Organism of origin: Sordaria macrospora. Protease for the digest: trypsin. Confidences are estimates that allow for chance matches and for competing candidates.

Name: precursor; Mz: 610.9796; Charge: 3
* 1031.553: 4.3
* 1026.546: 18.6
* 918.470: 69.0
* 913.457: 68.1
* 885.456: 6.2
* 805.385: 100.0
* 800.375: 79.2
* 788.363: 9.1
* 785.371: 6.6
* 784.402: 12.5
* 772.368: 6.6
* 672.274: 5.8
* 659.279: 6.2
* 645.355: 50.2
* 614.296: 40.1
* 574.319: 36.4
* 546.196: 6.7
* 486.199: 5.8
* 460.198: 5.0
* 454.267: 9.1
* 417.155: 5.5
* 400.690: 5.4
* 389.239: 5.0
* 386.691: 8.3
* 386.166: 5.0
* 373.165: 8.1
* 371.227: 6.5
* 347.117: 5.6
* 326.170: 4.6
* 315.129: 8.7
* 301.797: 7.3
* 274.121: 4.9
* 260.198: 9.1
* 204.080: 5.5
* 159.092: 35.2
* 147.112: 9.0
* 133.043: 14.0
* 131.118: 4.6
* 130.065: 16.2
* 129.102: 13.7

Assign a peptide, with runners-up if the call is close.
KPDIC[+57.0215]WLLC[+57.0215]AGQELK 99%

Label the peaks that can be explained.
{"147.112": "y1", "260.198": "y2", "389.239": "y3", "574.319": "y5", "645.355": "y6", "805.385": "y7", "918.470": "y8", "1031.553": "y9", "454.267": "b4", "614.296": "b5", "800.375": "b6", "400.690": "b6 2+", "913.457": "b7", "1026.546": "b8", "129.102": "y1-H2O", "371.227": "y3-H2O", "788.363": "y7-NH3", "274.121": "int(IC[+57.0215])", "315.129": "int(GQE)", "326.170": "int(PDI)", "347.117": "int(C[+57.0215]W)", "386.166": "int(AGQE)", "417.155": "int(C[+57.0215]AGQ)", "460.198": "int(IC[+57.0215]W)", "486.199": "int(PDIC[+57.0215])", "133.043": "imm(C(cam))", "159.092": "imm(W)"}

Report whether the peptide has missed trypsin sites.
The peptide contains none.

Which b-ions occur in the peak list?
b4, b5, b6, b7 and b8.